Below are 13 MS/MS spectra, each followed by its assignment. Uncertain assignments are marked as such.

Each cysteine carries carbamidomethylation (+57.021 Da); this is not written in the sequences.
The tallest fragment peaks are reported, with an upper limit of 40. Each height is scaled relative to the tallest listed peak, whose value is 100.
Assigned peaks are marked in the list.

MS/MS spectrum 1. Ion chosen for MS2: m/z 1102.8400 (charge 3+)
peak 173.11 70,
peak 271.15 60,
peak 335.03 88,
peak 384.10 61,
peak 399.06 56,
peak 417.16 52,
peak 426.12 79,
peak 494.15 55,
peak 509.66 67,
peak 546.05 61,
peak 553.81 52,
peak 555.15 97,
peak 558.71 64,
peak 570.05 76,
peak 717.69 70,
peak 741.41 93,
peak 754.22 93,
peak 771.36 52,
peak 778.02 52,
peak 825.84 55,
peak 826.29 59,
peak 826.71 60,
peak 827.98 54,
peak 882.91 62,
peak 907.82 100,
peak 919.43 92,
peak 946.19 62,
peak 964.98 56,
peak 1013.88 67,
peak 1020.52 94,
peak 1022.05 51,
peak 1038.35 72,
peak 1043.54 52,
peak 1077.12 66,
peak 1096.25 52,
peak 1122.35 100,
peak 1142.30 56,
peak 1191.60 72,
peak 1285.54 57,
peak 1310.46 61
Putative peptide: unidentified

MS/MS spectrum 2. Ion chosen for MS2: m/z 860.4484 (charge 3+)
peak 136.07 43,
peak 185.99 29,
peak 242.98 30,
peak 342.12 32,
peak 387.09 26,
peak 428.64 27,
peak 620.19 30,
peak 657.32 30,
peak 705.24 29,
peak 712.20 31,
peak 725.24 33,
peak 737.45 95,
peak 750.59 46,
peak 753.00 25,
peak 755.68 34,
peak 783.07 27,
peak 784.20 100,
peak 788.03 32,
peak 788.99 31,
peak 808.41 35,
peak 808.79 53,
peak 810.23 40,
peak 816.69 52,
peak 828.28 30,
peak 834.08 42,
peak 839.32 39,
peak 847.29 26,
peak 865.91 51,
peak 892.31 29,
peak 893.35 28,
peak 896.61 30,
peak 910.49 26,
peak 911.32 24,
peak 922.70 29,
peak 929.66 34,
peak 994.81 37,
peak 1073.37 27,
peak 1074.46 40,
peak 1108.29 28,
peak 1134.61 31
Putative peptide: unknown

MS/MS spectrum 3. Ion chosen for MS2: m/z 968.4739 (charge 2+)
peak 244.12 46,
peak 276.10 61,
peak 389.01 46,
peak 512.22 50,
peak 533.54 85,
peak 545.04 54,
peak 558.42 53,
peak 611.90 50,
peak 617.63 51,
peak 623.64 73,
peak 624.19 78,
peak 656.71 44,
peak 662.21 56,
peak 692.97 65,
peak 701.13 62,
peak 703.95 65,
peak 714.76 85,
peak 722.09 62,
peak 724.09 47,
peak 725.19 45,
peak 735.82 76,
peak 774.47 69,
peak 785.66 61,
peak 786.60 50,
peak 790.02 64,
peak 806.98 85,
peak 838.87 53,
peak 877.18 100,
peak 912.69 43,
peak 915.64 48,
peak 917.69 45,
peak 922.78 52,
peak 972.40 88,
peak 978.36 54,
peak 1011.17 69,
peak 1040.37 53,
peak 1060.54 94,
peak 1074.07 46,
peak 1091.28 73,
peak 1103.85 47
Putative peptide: no peptide assigned

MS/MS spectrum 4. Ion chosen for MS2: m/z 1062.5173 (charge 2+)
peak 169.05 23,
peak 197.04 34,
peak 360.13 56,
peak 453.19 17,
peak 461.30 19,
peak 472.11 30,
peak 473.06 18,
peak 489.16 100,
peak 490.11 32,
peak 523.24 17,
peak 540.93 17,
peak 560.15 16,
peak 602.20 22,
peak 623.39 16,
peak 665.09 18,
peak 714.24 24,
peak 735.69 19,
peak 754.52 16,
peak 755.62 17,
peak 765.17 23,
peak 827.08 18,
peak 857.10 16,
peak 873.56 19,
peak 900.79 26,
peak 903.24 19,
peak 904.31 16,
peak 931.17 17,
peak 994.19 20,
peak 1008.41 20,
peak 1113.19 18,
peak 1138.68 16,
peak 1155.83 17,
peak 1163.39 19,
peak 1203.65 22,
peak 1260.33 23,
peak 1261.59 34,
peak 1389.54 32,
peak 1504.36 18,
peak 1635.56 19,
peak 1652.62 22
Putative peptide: no confident match

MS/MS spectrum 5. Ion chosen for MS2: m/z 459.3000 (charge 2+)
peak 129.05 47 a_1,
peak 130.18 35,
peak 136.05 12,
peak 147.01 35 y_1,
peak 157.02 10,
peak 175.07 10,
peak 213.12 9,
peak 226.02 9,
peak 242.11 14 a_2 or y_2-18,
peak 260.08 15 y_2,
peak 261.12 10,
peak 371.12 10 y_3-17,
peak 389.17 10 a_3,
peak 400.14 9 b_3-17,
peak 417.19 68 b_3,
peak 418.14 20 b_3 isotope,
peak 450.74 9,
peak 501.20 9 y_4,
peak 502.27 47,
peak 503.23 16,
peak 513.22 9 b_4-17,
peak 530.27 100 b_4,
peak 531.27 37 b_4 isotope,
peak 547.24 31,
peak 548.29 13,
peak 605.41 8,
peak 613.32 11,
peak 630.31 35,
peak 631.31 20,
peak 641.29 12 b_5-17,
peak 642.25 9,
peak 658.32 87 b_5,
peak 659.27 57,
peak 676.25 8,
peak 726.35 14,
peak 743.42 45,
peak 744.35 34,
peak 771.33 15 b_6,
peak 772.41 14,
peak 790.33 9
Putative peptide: RLFIQLK, 70% or another sequence or form, 30%

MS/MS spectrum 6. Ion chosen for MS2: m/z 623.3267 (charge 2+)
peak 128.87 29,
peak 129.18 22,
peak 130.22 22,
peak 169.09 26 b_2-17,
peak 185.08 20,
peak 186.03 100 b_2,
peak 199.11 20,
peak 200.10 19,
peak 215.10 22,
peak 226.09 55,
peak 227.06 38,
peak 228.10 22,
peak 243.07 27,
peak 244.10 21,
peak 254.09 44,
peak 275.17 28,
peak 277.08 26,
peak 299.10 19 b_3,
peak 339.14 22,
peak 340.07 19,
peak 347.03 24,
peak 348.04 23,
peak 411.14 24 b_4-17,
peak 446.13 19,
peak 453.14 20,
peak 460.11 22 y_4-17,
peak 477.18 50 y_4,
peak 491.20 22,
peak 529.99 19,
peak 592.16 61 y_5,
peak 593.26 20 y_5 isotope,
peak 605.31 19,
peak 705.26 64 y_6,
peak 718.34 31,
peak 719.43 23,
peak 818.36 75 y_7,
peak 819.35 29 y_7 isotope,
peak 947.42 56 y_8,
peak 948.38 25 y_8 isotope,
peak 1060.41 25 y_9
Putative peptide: ANIELIDCAVK, 95%
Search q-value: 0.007 | Protein: NmrA-like (Tery_3563, Q10YM7) | Residues whose order the peaks leave open: A1-N2, C8-K11

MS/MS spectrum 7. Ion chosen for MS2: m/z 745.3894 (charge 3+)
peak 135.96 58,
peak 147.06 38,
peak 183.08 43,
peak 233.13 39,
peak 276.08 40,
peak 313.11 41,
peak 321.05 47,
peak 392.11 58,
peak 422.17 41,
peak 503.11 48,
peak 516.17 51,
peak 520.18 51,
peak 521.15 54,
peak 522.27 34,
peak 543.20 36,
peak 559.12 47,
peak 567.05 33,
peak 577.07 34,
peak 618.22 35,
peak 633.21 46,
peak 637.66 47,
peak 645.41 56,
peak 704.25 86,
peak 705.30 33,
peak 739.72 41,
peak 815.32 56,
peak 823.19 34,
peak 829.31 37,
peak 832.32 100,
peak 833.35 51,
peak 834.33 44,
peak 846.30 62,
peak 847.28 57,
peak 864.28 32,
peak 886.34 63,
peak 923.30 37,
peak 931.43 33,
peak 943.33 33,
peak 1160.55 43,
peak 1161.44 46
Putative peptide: no reliable match

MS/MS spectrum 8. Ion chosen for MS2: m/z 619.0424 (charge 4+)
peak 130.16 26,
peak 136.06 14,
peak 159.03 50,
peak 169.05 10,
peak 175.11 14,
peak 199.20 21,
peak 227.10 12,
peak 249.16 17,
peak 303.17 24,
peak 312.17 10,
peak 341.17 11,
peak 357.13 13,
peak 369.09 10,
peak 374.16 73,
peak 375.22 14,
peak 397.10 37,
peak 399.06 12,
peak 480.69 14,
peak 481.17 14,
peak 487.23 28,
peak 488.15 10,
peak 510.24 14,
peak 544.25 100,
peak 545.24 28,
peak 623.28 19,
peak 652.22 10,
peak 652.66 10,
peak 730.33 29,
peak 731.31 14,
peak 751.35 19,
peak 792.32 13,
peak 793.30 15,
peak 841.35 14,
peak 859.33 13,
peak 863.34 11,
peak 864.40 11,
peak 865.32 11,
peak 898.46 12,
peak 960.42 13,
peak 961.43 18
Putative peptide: unassigned

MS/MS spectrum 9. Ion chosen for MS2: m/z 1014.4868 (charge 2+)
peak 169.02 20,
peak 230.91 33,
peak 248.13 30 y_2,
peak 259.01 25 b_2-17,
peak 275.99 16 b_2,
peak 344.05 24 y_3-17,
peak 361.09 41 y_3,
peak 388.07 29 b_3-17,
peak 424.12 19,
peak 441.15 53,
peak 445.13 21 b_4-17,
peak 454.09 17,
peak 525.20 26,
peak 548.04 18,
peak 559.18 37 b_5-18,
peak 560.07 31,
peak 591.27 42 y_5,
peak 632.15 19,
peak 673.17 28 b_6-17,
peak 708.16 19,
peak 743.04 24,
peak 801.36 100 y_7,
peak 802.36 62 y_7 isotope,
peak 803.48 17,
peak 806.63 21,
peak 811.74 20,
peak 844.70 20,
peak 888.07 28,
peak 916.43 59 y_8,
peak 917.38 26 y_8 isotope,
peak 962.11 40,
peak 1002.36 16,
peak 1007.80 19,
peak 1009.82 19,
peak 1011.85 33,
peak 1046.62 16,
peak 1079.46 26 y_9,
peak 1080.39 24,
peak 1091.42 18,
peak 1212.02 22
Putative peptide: QFEGDICVYDPLTELTK, 90%
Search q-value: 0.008 | Protein: Methionine synthase (Tery_1073, Q116Y2) | Residues whose order the peaks leave open: Q1-F2, E3-V8, P11-L12, T13-E14, T16-K17

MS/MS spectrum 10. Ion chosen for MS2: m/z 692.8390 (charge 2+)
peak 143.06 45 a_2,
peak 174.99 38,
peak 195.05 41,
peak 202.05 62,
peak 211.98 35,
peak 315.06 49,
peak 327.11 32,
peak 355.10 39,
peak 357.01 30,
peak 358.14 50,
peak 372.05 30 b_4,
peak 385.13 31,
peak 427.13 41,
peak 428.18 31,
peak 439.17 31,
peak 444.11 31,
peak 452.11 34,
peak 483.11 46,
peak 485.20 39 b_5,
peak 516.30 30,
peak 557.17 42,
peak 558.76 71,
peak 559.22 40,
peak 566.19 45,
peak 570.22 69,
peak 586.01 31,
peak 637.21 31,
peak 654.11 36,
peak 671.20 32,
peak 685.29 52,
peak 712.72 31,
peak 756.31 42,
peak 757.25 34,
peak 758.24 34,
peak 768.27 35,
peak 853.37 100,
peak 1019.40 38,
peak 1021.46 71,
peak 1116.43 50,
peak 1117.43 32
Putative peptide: AVSNLPDGSLSNNP, 60% or another sequence or form, 40%

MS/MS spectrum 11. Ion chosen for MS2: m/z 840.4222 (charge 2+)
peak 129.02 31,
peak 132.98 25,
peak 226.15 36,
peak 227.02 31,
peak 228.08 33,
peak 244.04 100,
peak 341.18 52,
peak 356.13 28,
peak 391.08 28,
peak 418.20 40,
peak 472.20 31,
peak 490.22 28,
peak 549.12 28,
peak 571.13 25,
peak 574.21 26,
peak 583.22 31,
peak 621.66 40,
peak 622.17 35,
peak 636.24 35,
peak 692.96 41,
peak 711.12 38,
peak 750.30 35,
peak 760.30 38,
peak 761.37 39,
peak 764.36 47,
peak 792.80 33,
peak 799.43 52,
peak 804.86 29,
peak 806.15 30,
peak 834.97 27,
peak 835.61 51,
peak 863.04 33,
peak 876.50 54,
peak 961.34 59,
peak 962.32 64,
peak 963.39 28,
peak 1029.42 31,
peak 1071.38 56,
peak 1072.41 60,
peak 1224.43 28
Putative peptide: unknown

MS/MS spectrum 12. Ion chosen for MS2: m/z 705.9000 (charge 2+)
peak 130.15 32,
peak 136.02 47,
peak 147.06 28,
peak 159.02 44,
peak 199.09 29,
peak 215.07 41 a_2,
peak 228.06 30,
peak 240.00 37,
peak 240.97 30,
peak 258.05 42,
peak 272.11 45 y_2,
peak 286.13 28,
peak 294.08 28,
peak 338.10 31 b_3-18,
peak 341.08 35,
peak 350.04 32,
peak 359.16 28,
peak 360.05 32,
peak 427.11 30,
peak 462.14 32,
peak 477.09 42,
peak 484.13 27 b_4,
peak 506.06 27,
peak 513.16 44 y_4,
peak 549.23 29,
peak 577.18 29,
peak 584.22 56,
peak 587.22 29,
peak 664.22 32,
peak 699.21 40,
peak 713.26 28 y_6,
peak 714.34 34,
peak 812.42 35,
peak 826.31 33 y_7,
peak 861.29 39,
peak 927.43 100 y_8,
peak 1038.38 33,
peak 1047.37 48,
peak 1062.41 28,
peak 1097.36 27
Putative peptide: ELLQTLAELQPR, 70% or another sequence or form, 30%

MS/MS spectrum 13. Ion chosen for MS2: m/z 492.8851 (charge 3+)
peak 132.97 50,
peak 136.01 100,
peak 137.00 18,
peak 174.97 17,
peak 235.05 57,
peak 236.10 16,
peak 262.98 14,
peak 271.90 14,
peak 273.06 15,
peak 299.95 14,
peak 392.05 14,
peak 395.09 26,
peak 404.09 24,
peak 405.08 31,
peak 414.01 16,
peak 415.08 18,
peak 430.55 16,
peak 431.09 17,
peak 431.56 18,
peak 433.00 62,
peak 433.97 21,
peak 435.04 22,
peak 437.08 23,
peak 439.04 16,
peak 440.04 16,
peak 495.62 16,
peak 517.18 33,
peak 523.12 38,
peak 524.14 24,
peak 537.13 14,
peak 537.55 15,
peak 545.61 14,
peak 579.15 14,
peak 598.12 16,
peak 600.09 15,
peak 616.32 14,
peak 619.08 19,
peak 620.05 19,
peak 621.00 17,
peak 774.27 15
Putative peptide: no reliable match

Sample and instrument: The sample was prepared from Trichodesmium erythraeum IMS101. The sample: strain: IMS101. The protease here was trypsin. Analysis was carried out on Orbitrap Fusion. MS2 resolution: low (0.5 m/z tolerance).